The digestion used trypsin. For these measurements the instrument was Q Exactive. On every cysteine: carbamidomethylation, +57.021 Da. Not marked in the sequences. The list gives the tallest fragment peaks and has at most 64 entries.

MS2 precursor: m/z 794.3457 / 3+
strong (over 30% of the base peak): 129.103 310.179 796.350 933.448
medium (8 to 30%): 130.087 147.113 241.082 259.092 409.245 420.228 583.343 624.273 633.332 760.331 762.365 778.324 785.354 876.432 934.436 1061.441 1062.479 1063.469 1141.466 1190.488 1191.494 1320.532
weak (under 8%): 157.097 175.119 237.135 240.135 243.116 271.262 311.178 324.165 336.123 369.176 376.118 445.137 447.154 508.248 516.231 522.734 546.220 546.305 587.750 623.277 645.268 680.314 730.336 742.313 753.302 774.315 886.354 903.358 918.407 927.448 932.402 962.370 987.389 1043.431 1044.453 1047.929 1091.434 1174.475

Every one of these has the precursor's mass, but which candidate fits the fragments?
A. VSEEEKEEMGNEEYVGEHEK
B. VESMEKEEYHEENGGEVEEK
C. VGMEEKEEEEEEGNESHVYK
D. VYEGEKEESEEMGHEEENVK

Final answer: C, VGMEEKEEEEEEGNESHVYK.

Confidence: 0.99
Explained peaks:
- 129.103: a2
- 130.087: y1-NH3
- 147.113: y1
- 157.097: b2
- 237.135: HV internal
- 241.082: EE-H2O internal
- 259.092: EE internal
- 310.179: y2
- 324.165: SHV internal
- 409.245: y3
- 447.154: GMEE internal
- 516.231: EEKE internal
- 522.734: y9-H2O++
- 546.220: b5
- 546.305: y4
- 587.750: y10-NH3++
- 633.332: y5
- 742.313: y18+++
- 753.302: b13++
- 762.365: y6
- 785.354: b7-H2O
- 876.432: y7
- 918.407: y15++
- 932.402: b8
- 933.448: y8
- 1043.431: b9-H2O
- 1061.441: b9
- 1062.479: y9
- 1141.466: y19++
- 1190.488: b10